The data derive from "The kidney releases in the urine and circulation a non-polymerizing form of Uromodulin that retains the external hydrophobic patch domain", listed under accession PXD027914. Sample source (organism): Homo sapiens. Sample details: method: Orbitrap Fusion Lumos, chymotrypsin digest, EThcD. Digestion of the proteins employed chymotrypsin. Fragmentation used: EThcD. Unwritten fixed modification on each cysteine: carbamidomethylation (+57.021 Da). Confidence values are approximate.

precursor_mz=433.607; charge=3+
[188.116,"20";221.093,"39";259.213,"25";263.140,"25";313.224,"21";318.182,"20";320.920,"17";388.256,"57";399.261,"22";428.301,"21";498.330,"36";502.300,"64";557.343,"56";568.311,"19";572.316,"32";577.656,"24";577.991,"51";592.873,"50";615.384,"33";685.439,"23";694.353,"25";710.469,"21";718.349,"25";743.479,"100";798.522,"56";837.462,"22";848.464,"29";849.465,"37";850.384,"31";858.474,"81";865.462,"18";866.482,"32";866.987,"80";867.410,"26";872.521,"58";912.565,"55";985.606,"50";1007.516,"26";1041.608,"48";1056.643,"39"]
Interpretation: IKENLKEIAKL
Confidence in the match: 99%
Calculated monoisotopic mass: 1297.7969 Da; Bonds covered: 9 of 10; Organism: Homo sapiens; Residues whose order the peaks leave open: I1-K2
Annotation: 428.301: z4+, 557.343: z5+, 685.439: z6+, 798.522: z7+, 912.565: z8+, 1041.608: z9+, 259.213: c2+, 388.256: c3+, 502.300: c4+, 615.384: c5+, 743.479: c6+, 872.521: c7+, 985.606: c8+, 1056.643: c9+, 592.873: c10++, 313.224: y3-H2O+, 399.261: y7-NH3++